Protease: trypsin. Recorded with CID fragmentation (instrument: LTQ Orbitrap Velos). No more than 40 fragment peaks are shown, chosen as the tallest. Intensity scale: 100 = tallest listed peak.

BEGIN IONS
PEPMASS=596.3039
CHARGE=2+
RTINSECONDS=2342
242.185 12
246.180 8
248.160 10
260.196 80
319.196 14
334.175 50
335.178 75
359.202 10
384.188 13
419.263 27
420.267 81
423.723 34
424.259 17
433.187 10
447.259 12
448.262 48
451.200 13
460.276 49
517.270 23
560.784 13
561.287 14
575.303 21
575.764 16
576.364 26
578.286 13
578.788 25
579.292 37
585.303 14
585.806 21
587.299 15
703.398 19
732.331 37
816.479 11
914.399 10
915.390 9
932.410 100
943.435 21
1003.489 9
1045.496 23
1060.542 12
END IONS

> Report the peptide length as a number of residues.
It contains 11 residues.

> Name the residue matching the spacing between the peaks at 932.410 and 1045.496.
Peak-to-peak difference 113.086; matches leucine or isoleucine (L/I), residue mass 113.084.

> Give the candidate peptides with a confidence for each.
#1 ASNCLKN(+0.98)AEIK (99%)

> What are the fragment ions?
242.19 y2-H2O, 260.20 y2, 460.28 y4, 517.27 y9 2+, 560.78 y10 2+, 561.29 y10 2+ iso1, 575.30 y5, 587.30 prec-H2O 2+, 703.40 y6, 732.33 b7, 816.48 y7, 914.40 b9-H2O, 915.39 b9-NH3, 932.41 b9, 1045.50 b10